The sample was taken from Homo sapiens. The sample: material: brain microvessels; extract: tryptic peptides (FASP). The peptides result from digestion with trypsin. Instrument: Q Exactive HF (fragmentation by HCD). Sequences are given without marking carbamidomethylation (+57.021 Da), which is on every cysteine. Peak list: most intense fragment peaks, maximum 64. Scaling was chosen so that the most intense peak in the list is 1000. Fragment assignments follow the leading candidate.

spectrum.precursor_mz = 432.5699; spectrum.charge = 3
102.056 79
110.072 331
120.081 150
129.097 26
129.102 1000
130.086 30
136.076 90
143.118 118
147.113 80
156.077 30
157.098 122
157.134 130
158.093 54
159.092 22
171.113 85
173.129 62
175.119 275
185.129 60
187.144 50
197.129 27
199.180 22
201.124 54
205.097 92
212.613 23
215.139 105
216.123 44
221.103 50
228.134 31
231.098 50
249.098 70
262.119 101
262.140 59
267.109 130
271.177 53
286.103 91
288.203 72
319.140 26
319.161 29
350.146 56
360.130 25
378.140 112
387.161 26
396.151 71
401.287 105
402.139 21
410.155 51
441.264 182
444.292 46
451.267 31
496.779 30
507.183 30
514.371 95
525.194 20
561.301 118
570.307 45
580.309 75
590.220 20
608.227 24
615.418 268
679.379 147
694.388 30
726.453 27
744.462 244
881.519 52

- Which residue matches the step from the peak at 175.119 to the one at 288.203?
  gap=113.084; residue=leucine or isoleucine (L/I); residue mass=113.084

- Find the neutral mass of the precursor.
  With 1.00728 as the proton mass, (m/z − 1.00728) × 3 = 1294.688 Da.

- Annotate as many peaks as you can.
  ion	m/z
a2	129.102
H immonium	110.072
y1	175.119
y5	615.418
y6	744.462
y7++	441.264
int(EH)	267.109
b2	157.098
b10++	561.301
int(EEH-H2O)	378.140
int(TL)	215.139
y3	401.287
y4	514.371
E immonium	102.056
y2	288.203
int(EEH)	396.151
int(EH-H2O)	249.098
y1-NH3	158.093
y2-NH3	271.177
y7	881.519
int(ET)	231.098
int(TL-CO)	187.144
y9++	570.307
y8-H2O++	496.779
y6-H2O	726.453
int(TL-H2O)	197.129
int(EEHE)	525.194

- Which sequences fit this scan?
  GVEEHETLLLR
Match confidence: 0.99
Alternative assignments: none in contention

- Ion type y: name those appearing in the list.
  y1, y2, y3, y4, y5, y6, y7 and y9.

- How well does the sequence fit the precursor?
  m/z calculated: 432.5700. Resulting error: -0.2 ppm.